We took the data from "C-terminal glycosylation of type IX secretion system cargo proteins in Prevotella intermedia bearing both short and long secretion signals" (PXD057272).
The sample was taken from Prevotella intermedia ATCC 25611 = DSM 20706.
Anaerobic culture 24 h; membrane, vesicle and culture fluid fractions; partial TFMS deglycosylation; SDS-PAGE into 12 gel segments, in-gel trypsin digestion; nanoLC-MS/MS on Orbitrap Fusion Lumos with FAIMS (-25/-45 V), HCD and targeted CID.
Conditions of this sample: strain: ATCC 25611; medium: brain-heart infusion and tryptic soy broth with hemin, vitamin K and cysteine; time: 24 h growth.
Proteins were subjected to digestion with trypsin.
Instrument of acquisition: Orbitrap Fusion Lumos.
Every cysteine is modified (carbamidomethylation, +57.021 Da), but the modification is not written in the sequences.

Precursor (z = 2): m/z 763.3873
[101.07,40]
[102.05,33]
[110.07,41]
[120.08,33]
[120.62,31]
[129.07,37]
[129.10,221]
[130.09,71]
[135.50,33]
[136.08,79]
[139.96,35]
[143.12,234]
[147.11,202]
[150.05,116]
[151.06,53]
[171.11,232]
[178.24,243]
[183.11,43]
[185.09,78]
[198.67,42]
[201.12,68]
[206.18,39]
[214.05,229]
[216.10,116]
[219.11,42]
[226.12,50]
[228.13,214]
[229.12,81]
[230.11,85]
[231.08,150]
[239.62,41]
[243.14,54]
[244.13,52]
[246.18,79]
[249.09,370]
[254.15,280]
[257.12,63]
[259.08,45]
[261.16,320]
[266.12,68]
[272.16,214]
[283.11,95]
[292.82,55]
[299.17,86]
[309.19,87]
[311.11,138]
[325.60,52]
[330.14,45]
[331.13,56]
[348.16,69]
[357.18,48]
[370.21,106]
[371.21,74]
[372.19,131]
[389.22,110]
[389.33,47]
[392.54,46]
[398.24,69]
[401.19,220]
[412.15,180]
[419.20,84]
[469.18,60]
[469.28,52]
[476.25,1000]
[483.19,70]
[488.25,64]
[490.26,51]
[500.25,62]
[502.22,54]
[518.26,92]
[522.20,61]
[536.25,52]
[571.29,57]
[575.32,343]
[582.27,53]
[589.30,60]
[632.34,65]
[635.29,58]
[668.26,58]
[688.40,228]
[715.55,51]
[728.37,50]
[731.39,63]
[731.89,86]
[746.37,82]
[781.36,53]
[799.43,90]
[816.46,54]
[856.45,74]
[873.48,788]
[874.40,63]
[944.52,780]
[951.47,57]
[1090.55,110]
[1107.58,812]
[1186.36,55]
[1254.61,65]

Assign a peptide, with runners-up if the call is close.
GITM(ox)YAGQLVSQNK [99%]

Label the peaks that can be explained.
y1: 147.11
y2: 261.16
y3: 389.22
y4: 476.25
y5: 575.32
y6: 688.40
y7: 816.46
y8: 873.48
y9: 944.52
y10: 1107.58
y11: 1254.61
b2: 171.11
b3: 272.16
b4: 419.20
b9: 951.47
y1-H2O: 129.10
y1-NH3: 130.09
y2-H2O: 243.14
y2-NH3: 244.13
y3-H2O: 371.21
y3-NH3: 372.19
y7-NH3: 799.43
y8-NH3: 856.45
y10-NH3: 1090.55
b3-H2O: 254.15
b4-H2O: 401.19
b5-CH4SO: 518.26
b6-CH4SO: 589.30
b6-H2O: 635.29
a2: 143.12
prec-CH4SO^2: 731.39
internal-AG: 129.07
internal-SQ: 216.10
internal-TM(ox)-H2O: 231.08
internal-TM(ox): 249.09
internal-AGQ: 257.12
internal-M(ox)Y-CO: 283.11
internal-GQL: 299.17
internal-M(ox)Y: 311.11
internal-SQN: 330.14
internal-AGQL: 370.21
internal-GQLV: 398.24
internal-TM(ox)Y: 412.15
internal-TM(ox)YA: 483.19
Q immonium: 101.07
Y immonium: 136.08
prec-CH4SO^2 M+1: 731.89

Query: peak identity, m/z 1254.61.
The peak at m/z 1254.61 is the ion y11, which here means the last 11 residues (MYAGQLVSQNK), charge 1+.

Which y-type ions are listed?
y1, y2, y3, y4, y5, y6, y7, y8, y9, y10 and y11.